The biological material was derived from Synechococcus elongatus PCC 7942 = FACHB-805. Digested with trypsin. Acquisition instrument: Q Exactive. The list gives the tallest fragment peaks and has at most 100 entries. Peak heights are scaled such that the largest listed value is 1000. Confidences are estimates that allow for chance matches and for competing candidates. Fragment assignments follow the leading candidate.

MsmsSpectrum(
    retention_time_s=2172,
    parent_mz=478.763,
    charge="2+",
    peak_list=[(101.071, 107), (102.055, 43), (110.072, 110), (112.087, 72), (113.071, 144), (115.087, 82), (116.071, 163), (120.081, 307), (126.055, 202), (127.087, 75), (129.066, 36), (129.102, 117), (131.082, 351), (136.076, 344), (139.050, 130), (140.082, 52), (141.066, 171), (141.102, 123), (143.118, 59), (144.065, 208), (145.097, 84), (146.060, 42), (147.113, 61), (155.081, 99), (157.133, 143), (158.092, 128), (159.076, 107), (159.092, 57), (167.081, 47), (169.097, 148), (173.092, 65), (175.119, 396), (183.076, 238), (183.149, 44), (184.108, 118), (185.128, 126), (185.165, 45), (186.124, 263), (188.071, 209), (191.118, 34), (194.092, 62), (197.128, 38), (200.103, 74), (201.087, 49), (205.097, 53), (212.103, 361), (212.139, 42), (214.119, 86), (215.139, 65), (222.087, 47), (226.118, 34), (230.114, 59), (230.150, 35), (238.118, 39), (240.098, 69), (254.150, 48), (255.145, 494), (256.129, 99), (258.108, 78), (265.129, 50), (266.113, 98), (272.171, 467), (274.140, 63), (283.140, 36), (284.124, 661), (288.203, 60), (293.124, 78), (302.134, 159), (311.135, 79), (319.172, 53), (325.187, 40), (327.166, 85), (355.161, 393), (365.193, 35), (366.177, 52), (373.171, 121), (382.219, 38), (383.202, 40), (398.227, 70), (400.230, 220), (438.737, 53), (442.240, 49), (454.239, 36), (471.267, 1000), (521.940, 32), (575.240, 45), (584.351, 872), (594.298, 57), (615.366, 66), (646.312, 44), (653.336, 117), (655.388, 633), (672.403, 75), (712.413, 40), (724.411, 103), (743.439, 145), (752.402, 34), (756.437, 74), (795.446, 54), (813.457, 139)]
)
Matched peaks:
471.267 → y4
584.351 → y5
284.124 → b3-H2O
655.388 → y6
255.145 → y2-NH3
272.171 → y2
175.119 → y1
355.161 → b4-H2O
212.103 → int. GTA-H2O
131.082 → int. GT-CO
183.076 → b2-H2O
400.230 → y3
144.065 → b1
141.066 → int. GT-H2O
116.071 → a1
302.134 → b3
157.133 → int. AL-CO
813.457 → y8
158.092 → y1-NH3
185.128 → int. AL
373.171 → b4
159.076 → int. GT
101.071 → imm. Q
200.103 → int. AQ
756.437 → y7
112.087 → imm. R-NH3
398.227 → y8-H2O++
173.092 → a2
274.140 → a3
230.114 → int. GTA
795.446 → y8-H2O
201.087 → b2
383.202 → y3-NH3
382.219 → y3-H2O
454.239 → y4-NH3
226.118 → int. QP
Candidate: (ac)-TGTALAQPR, probability 99%
Modified residues: acetylation on the N-terminus
Chemical formula: C40H69N13O14
Matched intensity: 61%
Bonds covered: 8 of 8